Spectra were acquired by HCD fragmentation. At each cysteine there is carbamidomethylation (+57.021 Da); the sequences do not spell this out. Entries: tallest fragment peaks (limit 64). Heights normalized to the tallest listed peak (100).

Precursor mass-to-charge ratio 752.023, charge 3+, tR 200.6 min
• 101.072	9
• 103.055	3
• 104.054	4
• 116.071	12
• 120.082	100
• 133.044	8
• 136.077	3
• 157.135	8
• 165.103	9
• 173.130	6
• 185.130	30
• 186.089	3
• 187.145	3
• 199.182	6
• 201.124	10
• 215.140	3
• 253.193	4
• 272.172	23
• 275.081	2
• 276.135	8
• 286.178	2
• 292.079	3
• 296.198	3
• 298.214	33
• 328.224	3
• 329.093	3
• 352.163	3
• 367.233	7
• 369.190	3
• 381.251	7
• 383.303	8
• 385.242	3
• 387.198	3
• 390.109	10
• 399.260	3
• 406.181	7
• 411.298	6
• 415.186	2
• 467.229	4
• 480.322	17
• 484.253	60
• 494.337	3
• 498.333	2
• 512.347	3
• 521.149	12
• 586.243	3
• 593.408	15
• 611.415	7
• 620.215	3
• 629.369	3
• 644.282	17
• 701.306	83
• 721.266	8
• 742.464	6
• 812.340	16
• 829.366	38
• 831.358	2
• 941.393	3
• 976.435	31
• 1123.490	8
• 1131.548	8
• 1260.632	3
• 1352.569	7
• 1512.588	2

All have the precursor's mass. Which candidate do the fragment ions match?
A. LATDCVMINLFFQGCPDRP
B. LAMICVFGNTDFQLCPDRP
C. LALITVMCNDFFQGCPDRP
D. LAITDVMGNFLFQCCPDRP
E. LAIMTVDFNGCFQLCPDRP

Candidate C.

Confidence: 0.99
Fragment matches:
116.071 → y1
272.172 → y2
387.198 → y3
484.253 → y4
644.282 → y5
701.306 → y6
829.366 → y7
415.186 → y7++
976.435 → y8
1123.490 → y9
1352.569 → y11
1512.588 → y12
185.130 → b2
298.214 → b3
411.298 → b4
512.347 → b5
611.415 → b6
742.464 → b7
1131.548 → b10
369.190 → y3-H2O
467.229 → y4-NH3
812.340 → y7-NH3
406.181 → y7-H2O++
494.337 → b5-H2O
593.408 → b6-H2O
1260.632 → b11-H2O
157.135 → a2
383.303 → a4
173.130 → int(TV-CO)
186.089 → int(QG)
187.145 → int(IT-CO)
201.124 → int(TV)
215.140 → int(IT)
275.081 → int(CN)
276.135 → int(FQ)
292.079 → int(MC)
328.224 → int(LIT)
390.109 → int(CND)
399.260 → int(ALIT)
521.149 → int(MCND)
101.072 → imm Q
104.054 → imm M
120.082 → imm F
133.044 → imm C(cam)